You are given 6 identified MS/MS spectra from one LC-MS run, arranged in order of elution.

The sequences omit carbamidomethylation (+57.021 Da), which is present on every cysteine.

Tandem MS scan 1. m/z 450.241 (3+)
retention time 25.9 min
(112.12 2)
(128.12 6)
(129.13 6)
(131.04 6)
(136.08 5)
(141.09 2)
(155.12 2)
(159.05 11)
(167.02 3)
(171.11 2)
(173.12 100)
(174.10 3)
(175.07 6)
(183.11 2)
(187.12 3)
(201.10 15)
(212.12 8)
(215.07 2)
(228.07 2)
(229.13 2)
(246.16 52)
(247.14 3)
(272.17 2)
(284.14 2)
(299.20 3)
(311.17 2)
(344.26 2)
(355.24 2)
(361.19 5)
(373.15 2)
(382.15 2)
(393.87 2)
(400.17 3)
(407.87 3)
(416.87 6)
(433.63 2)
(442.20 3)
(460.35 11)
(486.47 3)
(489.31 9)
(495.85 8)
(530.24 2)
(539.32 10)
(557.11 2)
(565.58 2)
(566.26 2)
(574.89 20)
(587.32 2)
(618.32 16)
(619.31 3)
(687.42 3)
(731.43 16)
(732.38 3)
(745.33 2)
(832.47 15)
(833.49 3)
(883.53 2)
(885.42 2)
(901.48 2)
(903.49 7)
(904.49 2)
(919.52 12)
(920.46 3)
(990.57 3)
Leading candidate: TVASASTLEKDAR
Estimated probability: 99%
Other contenders: none
Theoretical neutral mass: 1347.6994 Da
Intensity explained: 69%
Protein: Large ribosomal subunit protein uL18 (rplR, A0A147ITB0)
Matched peaks: a2 at 173.12; y2 at 246.16; y11++ at 574.89; y5 or b7 at 618.32; y6 or b8 at 731.43; b2 at 201.10; y7 at 832.47; y8 at 919.52; y8++ at 460.35; y10++ at 539.32; y4 at 489.31; y9++ at 495.85; y1 at 175.07; y3 at 361.19; y8 iso1 at 920.46; y7 iso1 at 833.49; y9 at 990.57; b3 at 272.17; y2-NH3 at 229.13; y8-H2O at 901.48

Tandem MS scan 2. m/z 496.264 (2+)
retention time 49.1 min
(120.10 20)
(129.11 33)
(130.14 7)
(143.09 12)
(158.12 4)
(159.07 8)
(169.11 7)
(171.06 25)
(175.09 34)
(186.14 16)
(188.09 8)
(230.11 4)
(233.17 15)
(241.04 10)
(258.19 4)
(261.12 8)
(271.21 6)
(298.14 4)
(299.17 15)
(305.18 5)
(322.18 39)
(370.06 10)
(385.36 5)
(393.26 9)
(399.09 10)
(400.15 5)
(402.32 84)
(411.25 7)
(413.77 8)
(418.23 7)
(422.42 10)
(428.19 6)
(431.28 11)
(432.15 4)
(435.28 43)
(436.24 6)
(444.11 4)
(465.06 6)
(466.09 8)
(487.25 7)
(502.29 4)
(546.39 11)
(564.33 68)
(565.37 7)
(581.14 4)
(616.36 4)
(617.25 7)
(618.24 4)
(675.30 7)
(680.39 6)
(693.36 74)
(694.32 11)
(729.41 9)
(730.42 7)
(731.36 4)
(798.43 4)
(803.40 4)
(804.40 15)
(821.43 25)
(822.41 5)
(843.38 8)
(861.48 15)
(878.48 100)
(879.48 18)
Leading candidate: LGQEELFR
Estimated probability: 99%
Other contenders: none
Theoretical neutral mass: 990.5134 Da
Intensity explained: 70%
Protein: Excinuclease ABC subunit UvrB (uvrB, A0A7Y7QYT3)
Matched peaks: y7 at 878.48; y6-H2O++ at 402.32; y5 at 693.36; y4 at 564.33; y3 at 435.28; y2 at 322.18; y1 at 175.09; b2 at 171.06; y6 at 821.43; imm. F at 120.10; y7 iso1 at 879.48; y7-NH3 at 861.48; b3 at 299.17; y6-NH3 at 804.40; a2 at 143.09; y5 iso1 at 694.32; y4-H2O at 546.39; y5-H2O at 675.30; p-H2O++ at 487.25; y4 iso1 at 565.37; y3-NH3 at 418.23; a3 at 271.21; b4 at 428.19; y3 iso1 at 436.24; y2-NH3 at 305.18; y6 iso1 at 822.41; y1-NH3 at 158.12; y6-H2O at 803.40

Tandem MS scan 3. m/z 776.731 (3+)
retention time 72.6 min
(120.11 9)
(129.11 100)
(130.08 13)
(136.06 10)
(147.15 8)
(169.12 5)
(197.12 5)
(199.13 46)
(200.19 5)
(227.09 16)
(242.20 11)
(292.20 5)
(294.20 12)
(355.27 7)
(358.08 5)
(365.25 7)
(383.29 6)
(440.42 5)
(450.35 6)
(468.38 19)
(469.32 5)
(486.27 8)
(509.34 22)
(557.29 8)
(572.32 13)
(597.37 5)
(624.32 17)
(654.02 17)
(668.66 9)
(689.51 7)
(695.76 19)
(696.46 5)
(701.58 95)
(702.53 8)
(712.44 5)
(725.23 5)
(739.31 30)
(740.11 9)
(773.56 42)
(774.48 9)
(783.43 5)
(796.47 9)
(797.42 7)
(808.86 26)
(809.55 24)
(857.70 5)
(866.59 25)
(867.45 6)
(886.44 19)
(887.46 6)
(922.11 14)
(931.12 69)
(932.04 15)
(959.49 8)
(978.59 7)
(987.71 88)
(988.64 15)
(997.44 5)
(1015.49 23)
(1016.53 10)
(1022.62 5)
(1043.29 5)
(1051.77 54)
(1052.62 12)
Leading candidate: IIKLEDAPAAYKEFDDGSAFK
Estimated probability: 99%
Other contenders: none
Theoretical neutral mass: 2327.1685 Da
Intensity explained: 79%
Matched peaks: y1-H2O at 129.11; y19+++ at 701.58; y18++ at 987.71; y17++ at 931.12; y19++ at 1051.77; a2 at 199.13; y14++ at 773.56; y7 at 739.31; y15++ at 808.86; y16++ at 866.59; y9 at 1015.49; y5 at 509.34; b4 at 468.38; y8 at 886.44; y6 at 624.32; y11++ at 654.02; b2 or y4++ at 227.09; y17-H2O++ at 922.11; y10++ at 572.32; y2 at 294.20; y9 iso1 at 1016.53; imm. Y at 136.06; imm. F at 120.11; y7 iso1 at 740.11; y1 at 147.15; y3 at 365.25; y12++ at 689.51; b3 at 355.27; y18-H2O++ at 978.59; b4-H2O at 450.35; y8 iso1 at 887.46; b10 at 1022.62; b5 at 597.37; a4 at 440.42; b6 at 712.44; b7 at 783.43; b4 iso1 at 469.32; y9-H2O at 997.44

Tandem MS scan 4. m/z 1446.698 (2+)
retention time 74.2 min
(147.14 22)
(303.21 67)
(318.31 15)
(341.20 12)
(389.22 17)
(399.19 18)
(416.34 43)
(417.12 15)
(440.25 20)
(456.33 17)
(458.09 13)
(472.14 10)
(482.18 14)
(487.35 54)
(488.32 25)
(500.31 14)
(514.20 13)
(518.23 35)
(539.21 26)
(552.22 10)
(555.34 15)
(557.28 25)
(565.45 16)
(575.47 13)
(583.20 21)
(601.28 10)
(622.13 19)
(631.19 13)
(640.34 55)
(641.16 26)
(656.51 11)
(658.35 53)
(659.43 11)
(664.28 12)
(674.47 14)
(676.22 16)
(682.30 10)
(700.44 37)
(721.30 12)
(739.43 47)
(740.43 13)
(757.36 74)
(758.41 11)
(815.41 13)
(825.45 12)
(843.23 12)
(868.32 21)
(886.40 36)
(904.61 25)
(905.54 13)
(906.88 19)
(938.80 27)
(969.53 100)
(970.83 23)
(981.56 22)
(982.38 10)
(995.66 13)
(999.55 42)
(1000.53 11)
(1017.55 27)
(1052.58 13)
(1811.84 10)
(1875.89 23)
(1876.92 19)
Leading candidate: TTDVTGTVELPEGTEM(+15.99)VM(+15.99)PGDNVALGVK
Estimated probability: 99%
Other contenders: none
Theoretical neutral mass: 2891.3780 Da
Intensity explained: 59%
Protein: Elongation factor Tu (tuf, A0A147J9N6)
Matched peaks: y10 at 969.53; b8-H2O at 757.36; y3 at 303.21; y5 at 487.35; b7-H2O at 658.35; y4 at 416.34; b10-H2O at 999.55; y7 at 700.44; b9-H2O at 886.40; b5 at 518.23; b10 at 1017.55; y18++ at 938.80; b6-H2O at 557.28; b9 at 904.61; y18 at 1875.89; y1 at 147.14; y18 iso1 at 1876.92; b4-H2O at 399.19; a4 at 389.22; b7 at 676.22; b3 at 318.31; b5-H2O at 500.31; y8 at 815.41; b9 iso1 at 905.54; b6 at 575.47; y16++ at 825.45; b8-H2O iso1 at 758.41; b10-H2O iso1 at 1000.53; b7-H2O iso1 at 659.43

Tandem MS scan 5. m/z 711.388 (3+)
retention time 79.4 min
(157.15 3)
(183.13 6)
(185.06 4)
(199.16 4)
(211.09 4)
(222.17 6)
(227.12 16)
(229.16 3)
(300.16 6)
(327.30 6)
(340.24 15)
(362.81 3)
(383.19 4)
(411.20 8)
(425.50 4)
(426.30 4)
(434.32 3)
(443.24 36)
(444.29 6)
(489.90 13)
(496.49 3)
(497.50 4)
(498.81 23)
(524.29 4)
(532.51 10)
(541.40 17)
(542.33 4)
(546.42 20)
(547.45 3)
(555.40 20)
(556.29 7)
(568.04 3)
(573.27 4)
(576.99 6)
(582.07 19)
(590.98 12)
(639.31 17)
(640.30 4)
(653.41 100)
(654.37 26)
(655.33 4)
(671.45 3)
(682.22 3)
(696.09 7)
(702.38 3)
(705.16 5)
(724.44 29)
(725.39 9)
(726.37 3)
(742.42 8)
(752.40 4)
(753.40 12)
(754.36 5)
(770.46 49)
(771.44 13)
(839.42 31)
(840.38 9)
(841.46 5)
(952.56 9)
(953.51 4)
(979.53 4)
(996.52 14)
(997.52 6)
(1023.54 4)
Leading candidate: QALRDSVPELALDAPLPGGGR
Estimated probability: 99%
Other contenders: none
Theoretical neutral mass: 2131.1386 Da
Intensity explained: 68%
Matched peaks: y7 at 653.41; b7 at 770.46; y5 at 443.24; y9 at 839.42; y8 at 724.44; b9++ at 498.81; b10++ at 555.40; b10-H2O++ at 546.42; b11-H2O++ at 582.07; b9 at 996.52; b9-H2O++ at 489.90; b7 iso1 at 771.44; b11++ at 590.98; b7-NH3 at 753.40; y9 iso1 at 840.38; y8 iso1 at 725.39; y10 at 952.56; a7 at 742.42; b2-NH3 at 183.13; y5++ at 222.17; y5 iso1 at 444.29; b9 iso1 at 997.52; b7-NH3 iso1 at 754.36; b7-H2O at 752.40; y11 at 1023.54; y10 iso1 at 953.51; b6 at 671.45; y8++ at 362.81; b8++ at 434.32

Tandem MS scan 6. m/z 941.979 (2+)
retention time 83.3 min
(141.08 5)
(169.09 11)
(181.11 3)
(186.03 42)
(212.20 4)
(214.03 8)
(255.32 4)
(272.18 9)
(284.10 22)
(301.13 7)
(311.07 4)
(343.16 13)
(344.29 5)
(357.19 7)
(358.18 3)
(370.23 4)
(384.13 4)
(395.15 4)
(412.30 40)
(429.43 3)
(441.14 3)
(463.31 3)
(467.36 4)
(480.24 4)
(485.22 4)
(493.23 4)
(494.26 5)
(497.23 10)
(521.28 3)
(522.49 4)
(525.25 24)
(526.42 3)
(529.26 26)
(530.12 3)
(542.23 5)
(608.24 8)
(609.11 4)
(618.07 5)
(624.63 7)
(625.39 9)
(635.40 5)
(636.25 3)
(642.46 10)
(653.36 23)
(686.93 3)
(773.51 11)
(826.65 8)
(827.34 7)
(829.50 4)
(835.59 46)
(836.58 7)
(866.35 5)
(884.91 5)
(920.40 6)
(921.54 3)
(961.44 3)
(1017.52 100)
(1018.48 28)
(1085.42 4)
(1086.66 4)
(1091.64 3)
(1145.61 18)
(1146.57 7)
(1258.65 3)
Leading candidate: NVPADQIQPFMLGEAPR
Estimated probability: 99%
Other contenders: none
Theoretical neutral mass: 1881.9407 Da
Intensity explained: 58%
Protein: Protein-export protein SecB (secB, A0ABU5LPA3)
Matched peaks: y9 at 1017.52; y15++ at 835.59; a2 at 186.03; y9 iso1 at 1018.48; y5 at 529.26; y10 at 1145.61; y3 at 343.16; y7 at 773.51; b5 at 497.23; y6 at 642.46; y2 at 272.18; b6 at 625.39; b2 at 214.03; b6-NH3 at 608.24; y10 iso1 at 1146.57; y8 at 920.40; b8 at 866.35; y16++ at 884.91; b5-NH3 at 480.24; b3 at 311.07; b6-NH3 iso1 at 609.11; y11 at 1258.65; y8 iso1 at 921.54; y5 iso1 at 530.12

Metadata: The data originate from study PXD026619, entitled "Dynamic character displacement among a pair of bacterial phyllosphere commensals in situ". The study's record names Rhizobium sp. Leaf68 and Sphingomonas sp. Leaf257. Cleavage enzyme: trypsin. Fragmentation by HCD; spectra measured on Orbitrap Fusion. Fragment m/z values are accurate only to about 0.5.